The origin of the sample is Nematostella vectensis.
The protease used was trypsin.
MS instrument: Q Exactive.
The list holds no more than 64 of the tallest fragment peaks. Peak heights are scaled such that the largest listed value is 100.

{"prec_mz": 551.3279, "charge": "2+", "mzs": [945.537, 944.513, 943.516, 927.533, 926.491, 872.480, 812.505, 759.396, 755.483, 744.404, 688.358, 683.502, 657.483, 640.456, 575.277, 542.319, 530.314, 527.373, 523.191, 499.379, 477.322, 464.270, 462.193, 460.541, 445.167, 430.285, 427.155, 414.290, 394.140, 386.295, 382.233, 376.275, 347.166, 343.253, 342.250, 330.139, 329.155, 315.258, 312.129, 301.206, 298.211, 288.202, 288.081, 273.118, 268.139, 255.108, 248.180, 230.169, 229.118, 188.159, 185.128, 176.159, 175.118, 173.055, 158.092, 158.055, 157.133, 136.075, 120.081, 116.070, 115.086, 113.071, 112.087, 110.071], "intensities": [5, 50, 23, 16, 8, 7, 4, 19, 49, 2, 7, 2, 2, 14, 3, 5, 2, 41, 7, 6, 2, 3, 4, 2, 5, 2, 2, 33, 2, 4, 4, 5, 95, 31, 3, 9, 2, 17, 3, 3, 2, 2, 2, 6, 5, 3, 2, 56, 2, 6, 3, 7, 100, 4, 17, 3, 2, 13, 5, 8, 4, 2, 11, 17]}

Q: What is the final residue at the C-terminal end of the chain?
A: R (arginine).

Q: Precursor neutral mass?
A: Mass (neutral) 1100.641 Da, computed as (m/z − 1.00728) × 2.

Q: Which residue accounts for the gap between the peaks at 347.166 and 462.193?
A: The observed gap, 115.027, agrees with the residue mass of aspartate (D), 115.027.

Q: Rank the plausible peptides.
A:
  (tmt)-LALLDGDR (99%)

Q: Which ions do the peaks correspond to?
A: y1 175.118, y3 347.166, y4 462.193, y5 575.277, y6 688.358, y7 759.396, b1 343.253, b2 414.290, b3 527.373, b4 640.456, b5 755.483, b6 812.505, b7 927.533, y1-17 158.092, y2-17 273.118, y3-18 329.155, y3-17 330.139, y4-17 445.167, a1 315.258, a2 386.295, a3 499.379, precursor-18^2 542.319, internal AL-28 157.133, internal DG 173.055, internal AL 185.128, internal LD 229.118, internal DGD 288.081, internal ALL 298.211, R-17 immonium 112.087, tag ion 230.169

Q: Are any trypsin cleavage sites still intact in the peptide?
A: None.

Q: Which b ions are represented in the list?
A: b1, b2, b3, b4, b5, b6 and b7.

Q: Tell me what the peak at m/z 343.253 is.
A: The peak at m/z 343.253 is assigned to b1, which represents the first residue (L), charge 1+.

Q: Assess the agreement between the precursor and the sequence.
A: m/z calculated: 551.3269. Resulting error: +1.8 ppm.